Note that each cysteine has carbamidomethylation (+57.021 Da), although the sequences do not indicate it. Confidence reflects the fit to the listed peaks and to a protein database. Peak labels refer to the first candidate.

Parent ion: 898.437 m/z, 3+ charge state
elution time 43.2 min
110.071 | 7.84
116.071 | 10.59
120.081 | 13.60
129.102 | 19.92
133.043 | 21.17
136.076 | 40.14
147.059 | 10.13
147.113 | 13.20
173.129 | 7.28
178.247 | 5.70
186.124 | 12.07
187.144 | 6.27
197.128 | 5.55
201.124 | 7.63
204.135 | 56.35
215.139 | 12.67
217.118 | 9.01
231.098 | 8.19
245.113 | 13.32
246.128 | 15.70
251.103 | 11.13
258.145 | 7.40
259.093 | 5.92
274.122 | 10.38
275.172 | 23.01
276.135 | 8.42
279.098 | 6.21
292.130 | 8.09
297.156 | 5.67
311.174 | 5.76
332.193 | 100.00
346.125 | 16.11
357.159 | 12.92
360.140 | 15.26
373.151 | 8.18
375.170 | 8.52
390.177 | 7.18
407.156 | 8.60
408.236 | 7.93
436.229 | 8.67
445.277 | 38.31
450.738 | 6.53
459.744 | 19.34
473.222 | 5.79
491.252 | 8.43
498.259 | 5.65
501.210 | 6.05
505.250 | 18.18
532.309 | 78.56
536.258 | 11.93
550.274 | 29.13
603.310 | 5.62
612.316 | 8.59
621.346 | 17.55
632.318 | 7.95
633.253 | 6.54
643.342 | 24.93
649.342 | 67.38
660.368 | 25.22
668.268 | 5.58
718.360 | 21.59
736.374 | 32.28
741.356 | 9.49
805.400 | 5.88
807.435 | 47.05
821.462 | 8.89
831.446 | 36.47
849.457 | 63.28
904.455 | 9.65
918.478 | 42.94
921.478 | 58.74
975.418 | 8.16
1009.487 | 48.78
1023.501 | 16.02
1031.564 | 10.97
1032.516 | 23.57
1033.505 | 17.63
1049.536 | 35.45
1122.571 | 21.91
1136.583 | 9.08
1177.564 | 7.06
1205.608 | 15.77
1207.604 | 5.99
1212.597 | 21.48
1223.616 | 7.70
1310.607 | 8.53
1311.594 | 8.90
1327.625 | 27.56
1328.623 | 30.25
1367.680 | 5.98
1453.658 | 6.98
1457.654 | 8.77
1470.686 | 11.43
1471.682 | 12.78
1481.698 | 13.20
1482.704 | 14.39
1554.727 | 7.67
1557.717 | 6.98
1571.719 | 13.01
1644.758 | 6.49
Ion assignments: 147.113 is y1 +K; 204.135 is y2 +G; 275.172 is y3 +A; 332.193 is y4 +G; 445.277 is y5 +L; 532.309 is y6 +S; 660.368 is y7 +Q; 807.435 is y8 +F; 921.478 is y9 +N; 1049.536 is y10 +Q; 1212.597 is y11 +Y; 1327.625 is y12 +D; 1470.686 is y13 +E(me); 1571.719 is y14 +T; 436.229 is b4; 550.274 is b5 +N; 649.342 is b6 +V; 736.374 is b7 +S; 849.457 is b8 +L; 1009.487 is b9 +C; 505.250 is b9²⁺; 1122.571 is b10 +I; 1223.616 is b11 +T; 612.316 is b11²⁺; 1481.698 is b13 +E(me)D; 741.356 is b13²⁺; 1644.758 is b14 +Y; 129.102 is y1-H2O; 186.124 is y2-H2O; 258.145 is y3-NH3; 643.342 is y7-NH3; 904.455 is y9-NH3; 1032.516 is y10-NH3; 1310.607 is y12-NH3; 1453.658 is y13-NH3; 632.318 is b6-NH3; 718.360 is b7-H2O; 831.446 is b8-H2O; 1205.608 is b11-H2O; 603.310 is b11-H2O²⁺; 408.236 is a4; 621.346 is a6; 821.462 is a8; 173.129 is int. SL-CO; 187.144 is int. IT-CO; 197.128 is int. IT-H2O; 201.124 is int. SL; 215.139 is int. IT; 217.118 is int. TE(me)-CO; 231.098 is int. E(me)D-CO; 245.113 is int. TE(me); 246.128 is int. LC-CO; 251.103 is int. DY-CO; 259.093 is int. E(me)D; 274.122 is int. LC; 276.135 is int. FQ; 279.098 is int. DY; 292.130 is int. YQ; 357.159 is int. CIT-H2O; 360.140 is int. TE(me)D; 375.170 is int. CIT; 390.177 is int. QNF; 407.156 is int. DYQ; 473.222 is int. ITE(me)D; 110.071 is imm H; 120.081 is imm F; 133.043 is imm C(cam); 136.076 is imm Y; 1328.623 is y12 M+1; 1471.682 is y13 M+1; 1482.704 is b13 M+1
Potential peptides: {"LGQHNVSLCITE(me)DYQNFQSLGAGK": "good"}
Elemental formula: C116H181N33O39S | Calculated monoisotopic mass: 2692.2915 Da | Intensity explained: 83% | Bonds covered: 20 of 23 | Precursor neutral mass: 2692.289 Da | Order taken from the database: L1-H4

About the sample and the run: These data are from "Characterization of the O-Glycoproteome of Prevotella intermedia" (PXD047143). The sample comes from Prevotella intermedia ATCC 25611 = DSM 20706. Conditions of this sample: strain: ATCC 25611. Protease used: trypsin. Measured on Orbitrap Fusion Lumos.